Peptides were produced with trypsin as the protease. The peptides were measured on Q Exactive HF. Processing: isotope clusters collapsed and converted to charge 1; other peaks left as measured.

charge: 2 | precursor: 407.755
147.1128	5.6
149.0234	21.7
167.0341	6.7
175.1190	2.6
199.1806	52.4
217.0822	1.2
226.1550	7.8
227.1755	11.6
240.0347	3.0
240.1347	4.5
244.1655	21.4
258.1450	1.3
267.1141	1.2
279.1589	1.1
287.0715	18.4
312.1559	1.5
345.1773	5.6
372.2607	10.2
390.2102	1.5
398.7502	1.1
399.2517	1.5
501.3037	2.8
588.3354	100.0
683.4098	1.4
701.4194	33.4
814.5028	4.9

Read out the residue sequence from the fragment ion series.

With a charge of 2+, the precursor at m/z 407.755 amounts to 813.495 Da as a neutral molecule.

From a start of water plus a proton (19.018), the y ions read from the C-terminal end:
y1 147.1128: +128.0950 = K
y2 244.1655: +97.0527 = P
y3 372.2607: +128.0952 = K
y4 501.3037: +129.0430 = E
y5 588.3354: +87.0317 = S
y6 701.4194: +113.0840 = L/I
Going from the last y ion to the whole peptide (MH+): 113.08 = L/I

The sequence assigned to this spectrum is LLSEKPK, and its computed mass is 813.496 Da. These steps cannot tell L from I.

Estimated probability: 99%
Marked peaks: 588.3354 [y5], 199.1806 [a2], 701.4194 [y6], 244.1655 [y2], 227.1755 [b2], 372.2607 [y3], 226.1550 [y2-H2O], 147.1128 [y1], 345.1773 [int SEK], 814.5028 [p], 240.1347 [int EK-H2O], 501.3037 [y4], 683.4098 [y6-H2O], 258.1450 [int EK], 217.0822 [int SE], 398.7502 [p-H2O(2+)]